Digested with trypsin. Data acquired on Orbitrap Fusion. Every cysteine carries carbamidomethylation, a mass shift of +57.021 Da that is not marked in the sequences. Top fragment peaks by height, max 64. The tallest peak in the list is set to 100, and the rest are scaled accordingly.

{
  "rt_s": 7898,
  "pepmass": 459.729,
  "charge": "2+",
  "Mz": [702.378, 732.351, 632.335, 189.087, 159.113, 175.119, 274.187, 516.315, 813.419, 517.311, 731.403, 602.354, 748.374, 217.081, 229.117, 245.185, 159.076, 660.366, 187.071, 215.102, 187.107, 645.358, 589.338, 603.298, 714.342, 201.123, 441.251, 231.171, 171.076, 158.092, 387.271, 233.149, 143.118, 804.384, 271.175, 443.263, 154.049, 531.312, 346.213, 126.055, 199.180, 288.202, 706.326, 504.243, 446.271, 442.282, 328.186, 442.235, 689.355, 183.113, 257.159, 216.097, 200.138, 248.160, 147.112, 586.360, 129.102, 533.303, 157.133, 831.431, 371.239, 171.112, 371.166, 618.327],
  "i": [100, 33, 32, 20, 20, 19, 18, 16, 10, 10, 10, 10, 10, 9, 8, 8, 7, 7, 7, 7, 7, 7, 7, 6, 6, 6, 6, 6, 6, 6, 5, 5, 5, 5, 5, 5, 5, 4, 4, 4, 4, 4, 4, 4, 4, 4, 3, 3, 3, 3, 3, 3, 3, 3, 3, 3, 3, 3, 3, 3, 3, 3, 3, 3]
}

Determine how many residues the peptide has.
It contains 8 residues.

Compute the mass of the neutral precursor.
The value is 917.443 Da, the product of (m/z − 1.00728) and 2.

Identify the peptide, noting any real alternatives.
SEGEEIVR
Posterior probability: 99%
Other candidates: none found

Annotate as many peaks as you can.
y1-NH3 (158.092), y1 (175.119), a2 (189.087), b2 (217.081), y2-NH3 (257.159), y2 (274.187), y3 (387.271), y4 (516.315), y5 (645.358), y6 (702.378)

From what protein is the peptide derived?
Lysine--tRNA ligase (lysS, A0A2I1I1U7), residues 340 to 347; number of other genes with the same peptide: 1.

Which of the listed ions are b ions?
b2.

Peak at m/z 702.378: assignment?
m/z 702.378 is labelled y6, which refers to the last 6 residues (GEEIVR), charge 1+.

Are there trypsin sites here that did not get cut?
No missed cleavages.